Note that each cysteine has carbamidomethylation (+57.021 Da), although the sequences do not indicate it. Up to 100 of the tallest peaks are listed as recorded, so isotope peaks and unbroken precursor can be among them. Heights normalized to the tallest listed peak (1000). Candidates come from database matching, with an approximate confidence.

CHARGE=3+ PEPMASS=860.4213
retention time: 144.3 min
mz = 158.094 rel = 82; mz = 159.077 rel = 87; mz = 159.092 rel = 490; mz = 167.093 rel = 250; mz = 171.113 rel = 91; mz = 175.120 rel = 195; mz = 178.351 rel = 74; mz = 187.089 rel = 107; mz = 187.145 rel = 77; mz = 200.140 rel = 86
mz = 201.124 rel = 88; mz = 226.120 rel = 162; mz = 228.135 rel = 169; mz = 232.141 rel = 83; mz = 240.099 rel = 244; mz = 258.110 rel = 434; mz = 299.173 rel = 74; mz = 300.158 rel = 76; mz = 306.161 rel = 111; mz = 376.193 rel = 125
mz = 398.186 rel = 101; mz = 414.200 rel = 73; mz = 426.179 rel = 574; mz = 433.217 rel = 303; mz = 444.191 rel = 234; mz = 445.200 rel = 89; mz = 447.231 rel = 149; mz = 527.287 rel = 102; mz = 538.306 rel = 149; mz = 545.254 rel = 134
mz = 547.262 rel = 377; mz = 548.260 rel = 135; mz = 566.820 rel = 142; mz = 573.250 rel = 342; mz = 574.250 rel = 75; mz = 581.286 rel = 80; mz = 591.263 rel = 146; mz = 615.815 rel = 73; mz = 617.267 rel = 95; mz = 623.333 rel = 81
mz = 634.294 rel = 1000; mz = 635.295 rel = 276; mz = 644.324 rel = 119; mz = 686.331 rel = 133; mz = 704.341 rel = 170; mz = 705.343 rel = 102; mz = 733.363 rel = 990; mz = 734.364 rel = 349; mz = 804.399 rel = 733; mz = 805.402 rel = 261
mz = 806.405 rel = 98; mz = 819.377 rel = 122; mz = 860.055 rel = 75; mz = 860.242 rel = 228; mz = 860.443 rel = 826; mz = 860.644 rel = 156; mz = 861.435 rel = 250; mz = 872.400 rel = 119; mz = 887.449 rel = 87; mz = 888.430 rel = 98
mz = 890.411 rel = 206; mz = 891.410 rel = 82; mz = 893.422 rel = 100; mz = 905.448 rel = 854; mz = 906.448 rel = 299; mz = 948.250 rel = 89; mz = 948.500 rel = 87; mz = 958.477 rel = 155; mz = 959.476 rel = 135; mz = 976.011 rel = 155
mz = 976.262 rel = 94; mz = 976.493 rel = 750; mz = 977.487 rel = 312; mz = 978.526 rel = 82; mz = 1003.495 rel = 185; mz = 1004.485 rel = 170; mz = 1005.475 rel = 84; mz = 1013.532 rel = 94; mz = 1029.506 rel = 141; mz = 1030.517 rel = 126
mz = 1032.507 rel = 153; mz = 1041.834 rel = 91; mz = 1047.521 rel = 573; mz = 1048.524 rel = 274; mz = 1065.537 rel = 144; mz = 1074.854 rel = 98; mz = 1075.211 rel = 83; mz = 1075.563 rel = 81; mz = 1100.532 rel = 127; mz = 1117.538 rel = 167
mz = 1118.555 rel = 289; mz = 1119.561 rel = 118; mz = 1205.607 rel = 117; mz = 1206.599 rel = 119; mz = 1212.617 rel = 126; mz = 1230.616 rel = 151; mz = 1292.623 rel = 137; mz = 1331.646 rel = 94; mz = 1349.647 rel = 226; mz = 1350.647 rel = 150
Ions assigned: 175.120 [y1 +R]; 232.141 [y2 +G]; 376.193 [y4 +GS]; 433.217 [y5 +G]; 547.262 [y6 +N]; 634.294 [y7 +S]; 733.363 [y8 +V]; 804.399 [y9 +A]; 905.448 [y10 +T]; 976.493 [y11 +A]; 1047.521 [y12 +A]; 1118.555 [y13 +A]; 1292.623 [y15 +SS]; 1349.647 [y16 +G]; 258.110 [b2 +EQ]; 444.191 [b3 +W]; 591.263 [b4 +F]; 704.341 [b5 +L]; 819.377 [b6 +D]; 890.411 [b7 +A]; 1003.495 [b8 +L]; 1117.538 [b9 +N]; 1230.616 [b10 +L]; 158.094 [y1-NH3]; 617.267 [y7-NH3]; 888.430 [y10-NH3]; 958.477 [y11-H2O]; 1029.506 [y12-H2O]; 1331.646 [y16-H2O]; 240.099 [b2-H2O]; 426.179 [b3-H2O]; 573.250 [b4-H2O]; 686.331 [b5-H2O]; 872.400 [b7-H2O]; 1212.617 [b10-H2O]; 159.077 [internal-SA]; 171.113 [internal-LG]; 200.140 [internal-LN-CO]; 228.135 [internal-LN]; 299.173 [internal-ALN]; 300.158 [internal-LDA]; 414.200 [internal-DALN]; 159.092 [Imm-W]; 548.260 [y6 M+1]; 574.250 [b4-H2O M+1]; 635.295 [y7 M+1]; 705.343 [b5 M+1]; 734.364 [y8 M+1]; 805.402 [y9 M+1]; 806.405 [y9 M+2]; 891.410 [b7 M+1]; 906.448 [y10 M+1]; 959.476 [y11-H2O M+1]; 1030.517 [y12-H2O M+1]; 1048.524 [y12 M+1]; 1119.561 [y13 M+1]; 1350.647 [y16 M+1]
Possible sequences: {"EQWFLDALNLGSSAAATAVSNGGSGR": "near certain"}
Elemental formula: C110H171N33O39
Calculated mass: 2578.2412 Da
Explained intensity: 70%
Backbone bonds with an ion: 22 of 25
Precursor neutral mass: 2578.242 Da
Residues whose order the peaks leave open: E1-Q2, G23-S24

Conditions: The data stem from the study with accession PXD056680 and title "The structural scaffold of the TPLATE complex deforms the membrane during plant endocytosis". Species of origin: Arabidopsis thaliana. Enzyme: trypsin.